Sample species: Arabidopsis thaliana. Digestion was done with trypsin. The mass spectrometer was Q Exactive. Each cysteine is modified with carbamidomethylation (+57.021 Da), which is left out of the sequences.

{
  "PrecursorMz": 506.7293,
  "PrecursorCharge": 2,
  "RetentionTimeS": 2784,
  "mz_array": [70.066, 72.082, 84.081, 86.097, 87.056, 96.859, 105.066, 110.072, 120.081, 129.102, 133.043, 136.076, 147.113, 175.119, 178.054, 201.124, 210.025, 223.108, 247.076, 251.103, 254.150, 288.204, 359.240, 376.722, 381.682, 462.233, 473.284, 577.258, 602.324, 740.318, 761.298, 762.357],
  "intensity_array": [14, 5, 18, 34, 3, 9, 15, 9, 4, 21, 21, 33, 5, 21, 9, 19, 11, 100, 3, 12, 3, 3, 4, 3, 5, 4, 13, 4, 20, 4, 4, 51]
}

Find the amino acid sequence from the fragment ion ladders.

Converting the precursor at m/z 506.7293 (2+) to neutral mass gives 1011.444 Da.

Here is the y series, read from the C-terminus and starting from water plus a proton (19.018):
y1 175.119: +156.101 = R
y2 288.204: +113.085 = L/I
y3 359.240: +71.036 = A
y4 473.284: +114.044 = N
y5 602.324: +129.040 = E
y6 762.357: +160.033 = C(+57.02)
Mass difference, last y ion to MH+: 250.09 = possibly S + Y

Partial sequence: (250.09 Da)CENALR. Leu and Ile weigh the same, so both are written L.

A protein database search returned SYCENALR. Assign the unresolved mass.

Gap 250.09 -> SY (250.095)
Total: 1011.444 Da calculated, 1011.444 Da from the precursor.

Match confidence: almost certain
Peak annotations: imm(L/I) at 86.097 | imm(N) at 87.056 | imm(C(cam)) at 133.043 | imm(Y) at 136.076 | y1 at 175.119 | a2 at 223.108 | b2 at 251.103 | y2 at 288.204 | y3 at 359.240 | y6^2 at 381.682 | y4 at 473.284 | y5 at 602.324 | y6 at 762.357